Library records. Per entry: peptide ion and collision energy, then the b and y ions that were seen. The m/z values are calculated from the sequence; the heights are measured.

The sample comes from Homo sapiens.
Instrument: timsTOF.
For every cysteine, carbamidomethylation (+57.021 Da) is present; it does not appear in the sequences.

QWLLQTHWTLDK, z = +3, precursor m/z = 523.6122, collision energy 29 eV
315.145 / 399 (b2)
375.224 / 297 (y3)
400.208 / 99 (y6^2)
428.229 / 406 (b3)
450.732 / 344 (y7^2)
476.271 / 436 (y4)
514.762 / 436 (y8^2)
541.313 / 453 (b4)
547.283 / 205 (b8^2)
571.304 / 614 (y9^2)
627.846 / 999 (y10^2)
654.348 / 228 (b10^2)
662.351 / 740 (y5)
720.885 / 331 (y11^2)
799.410 / 579 (y6)
900.457 / 245 (y7)
1028.516 / 314 (y8)
1141.600 / 198 (y9)
1254.684 / 112 (y10)

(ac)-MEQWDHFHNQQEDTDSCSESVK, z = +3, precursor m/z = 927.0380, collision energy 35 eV
698.280 / 649 (b10^2)
709.319 / 274 (y6)
762.310 / 318 (b11^2)
813.831 / 630 (y14^2)
826.831 / 744 (b12^2)
869.325 / 433 (b6)
911.378 / 560 (y8)
934.868 / 375 (b14^2)
955.895 / 999 (y16^2)
1012.425 / 223 (y9)
1016.393 / 261 (b7)
1127.452 / 407 (y10)
1223.950 / 636 (b19^2)
1239.007 / 623 (y20^2)
1256.495 / 216 (y11)

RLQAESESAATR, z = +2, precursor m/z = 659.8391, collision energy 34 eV
505.273 / 776 (y5)
598.331 / 669 (b5)
721.348 / 873 (y7)
814.405 / 999 (b7)
850.390 / 562 (y8)
901.437 / 592 (b8)
921.427 / 650 (y9)
1043.512 / 281 (b10)
1049.486 / 979 (y10)

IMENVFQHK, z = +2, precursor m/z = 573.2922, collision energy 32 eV
245.132 / 114 (b2)
374.174 / 173 (b3)
488.217 / 168 (b4)
559.299 / 272 (y4)
658.367 / 267 (y5)
772.410 / 391 (y6)
901.453 / 999 (y7)
1032.493 / 198 (y8)

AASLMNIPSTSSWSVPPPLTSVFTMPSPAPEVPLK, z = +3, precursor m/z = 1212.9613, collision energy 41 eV
357.250 / 356 (y3)
377.229 / 100 (y7^2)
583.318 / 638 (y11^2)
682.413 / 196 (y6)
701.365 / 391 (b7)
1034.588 / 281 (y10)
1053.071 / 999 (y20^2)
1102.605 / 356 (y21^2)
1160.562 / 161 (b12)
1532.741 / 271 (b15)

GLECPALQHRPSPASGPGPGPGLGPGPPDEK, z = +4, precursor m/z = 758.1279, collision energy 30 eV
276.155 / 300 (y2)
370.185 / 351 (y7^2)
391.182 / 237 (y3)
398.695 / 378 (y8^2)
455.237 / 741 (y9^2)
460.186 / 168 (b4)
488.235 / 159 (y4)
532.275 / 543 (y11^2)
585.288 / 252 (y5)
609.312 / 567 (y13^2)
642.309 / 288 (y6)
686.349 / 294 (y15^2)
722.362 / 147 (b13^2)
739.362 / 999 (y7)
741.360 / 351 (b7)
757.880 / 99 (b14^2)
758.376 / 354 (y17^2)
796.384 / 609 (y8)
801.396 / 318 (b15^2)
829.907 / 246 (b16^2)
878.433 / 219 (b17^2)
906.944 / 363 (b18^2)
909.468 / 198 (y9)
966.489 / 117 (y10)
983.981 / 441 (b20^2)
1061.018 / 276 (b22^2)
1063.542 / 465 (y11)
1117.560 / 87 (b23^2)
1120.563 / 189 (y12)
1146.071 / 183 (b24^2)
1217.616 / 135 (y13)
1223.108 / 138 (b26^2)
1274.638 / 147 (y14)
1428.712 / 126 (y16)